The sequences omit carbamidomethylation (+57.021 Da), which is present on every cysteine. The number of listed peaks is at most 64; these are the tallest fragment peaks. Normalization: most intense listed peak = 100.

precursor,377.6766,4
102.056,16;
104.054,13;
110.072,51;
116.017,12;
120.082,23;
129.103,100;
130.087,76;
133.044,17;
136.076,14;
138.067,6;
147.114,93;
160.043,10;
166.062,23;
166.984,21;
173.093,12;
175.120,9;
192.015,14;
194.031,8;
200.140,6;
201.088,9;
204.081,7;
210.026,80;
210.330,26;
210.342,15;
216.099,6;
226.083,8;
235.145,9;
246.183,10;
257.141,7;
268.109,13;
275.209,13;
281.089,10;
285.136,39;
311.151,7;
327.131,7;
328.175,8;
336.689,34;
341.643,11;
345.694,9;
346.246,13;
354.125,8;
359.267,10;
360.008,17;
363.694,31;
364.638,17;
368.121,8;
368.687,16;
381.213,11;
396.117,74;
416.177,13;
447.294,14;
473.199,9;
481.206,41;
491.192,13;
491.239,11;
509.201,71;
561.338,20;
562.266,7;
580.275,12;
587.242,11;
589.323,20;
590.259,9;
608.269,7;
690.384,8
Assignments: {"imm. E": 102.056, "imm. M": 104.054, "imm. H": 110.072, "imm. F": 120.082, "y1-H2O": 129.103, "y1-NH3": 130.087, "imm. C(cam)": 133.044, "y1": 147.114, "a2": 257.141, "y2": 275.209, "b2": 285.136, "y6-H2O++": 336.689, "y6++": 345.694, "y3": 346.246, "y7++": 381.213, "b3": 416.177, "y4": 447.294, "b4": 473.199, "y5": 561.338, "b5": 587.242, "y6": 690.384}
Leading candidate: FHMGNCAENTAKK, 99%
Modifications: only the fixed ones | Calculated monoisotopic mass: 1506.6708 Da | Precursor error: +4.3 ppm | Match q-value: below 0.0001 | From protein: Acetyl-CoA acetyltransferase 1, isoform A (Acat1, Q9W3N9) | Species: Drosophila melanogaster | Observed mass: 1506.677 Da

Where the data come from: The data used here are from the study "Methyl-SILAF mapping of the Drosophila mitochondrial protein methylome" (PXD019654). The analysed material came from Drosophila melanogaster. Digest: trypsin. The method of fragmentation was HCD.